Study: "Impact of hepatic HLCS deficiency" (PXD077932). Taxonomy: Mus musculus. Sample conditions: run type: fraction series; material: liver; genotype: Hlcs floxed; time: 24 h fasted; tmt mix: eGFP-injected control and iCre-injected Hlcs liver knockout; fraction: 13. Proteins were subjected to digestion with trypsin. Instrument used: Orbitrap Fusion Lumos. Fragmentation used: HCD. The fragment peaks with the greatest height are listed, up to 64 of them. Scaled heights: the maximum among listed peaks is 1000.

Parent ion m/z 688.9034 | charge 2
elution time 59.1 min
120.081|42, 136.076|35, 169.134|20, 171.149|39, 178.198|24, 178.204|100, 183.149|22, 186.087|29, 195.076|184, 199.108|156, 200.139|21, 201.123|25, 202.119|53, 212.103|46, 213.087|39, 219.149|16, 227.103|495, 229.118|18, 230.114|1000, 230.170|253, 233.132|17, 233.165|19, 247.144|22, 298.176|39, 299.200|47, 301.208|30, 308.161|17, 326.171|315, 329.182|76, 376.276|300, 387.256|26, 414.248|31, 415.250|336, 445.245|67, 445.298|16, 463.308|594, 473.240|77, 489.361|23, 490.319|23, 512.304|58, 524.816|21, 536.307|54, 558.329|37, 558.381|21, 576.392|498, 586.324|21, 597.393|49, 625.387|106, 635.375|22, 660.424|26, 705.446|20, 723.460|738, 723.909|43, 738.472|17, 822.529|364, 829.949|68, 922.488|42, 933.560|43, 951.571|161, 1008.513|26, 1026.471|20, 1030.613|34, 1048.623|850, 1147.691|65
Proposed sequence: TQVPEVFLSK[TMT6plex]
Estimated probability: 0.99
Modifications: a TMT 6/10/11-plex tag on K10
Theoretical neutral mass: 1375.7914 Da
Precursor error: +0.6 ppm
Matched intensity: 79%
Backbone bonds with an ion: 8 of 9
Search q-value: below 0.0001
From protein: Vitamin D-binding protein (Gc, P21614)
Position in protein: 354-363
Measured neutral mass: 1375.792 Da
Labelled peaks: {"y1": 376.276, "y2": 463.308, "y3": 576.392, "y4": 723.460, "y5": 822.529, "y6": 951.571, "y7": 1048.623, "y7^2": 524.816, "y8": 1147.691, "b2": 230.114, "b3": 329.182, "y2-H2O": 445.298, "y3-H2O": 558.381, "y4-H2O": 705.446, "y6-H2O": 933.560, "y7-H2O": 1030.613, "b2-H2O": 212.103, "b2-NH3": 213.087, "a2": 202.119, "int PE-CO": 199.108, "int LS": 201.123, "int VF-CO": 219.149, "int PE": 227.103, "int EV": 229.118, "int VF": 247.144, "int VPE-H2O": 308.161, "int VPE": 326.171, "int PEVF": 473.240, "int PEVFL": 586.324, "imm(F)": 120.081, "tag ion": 230.170}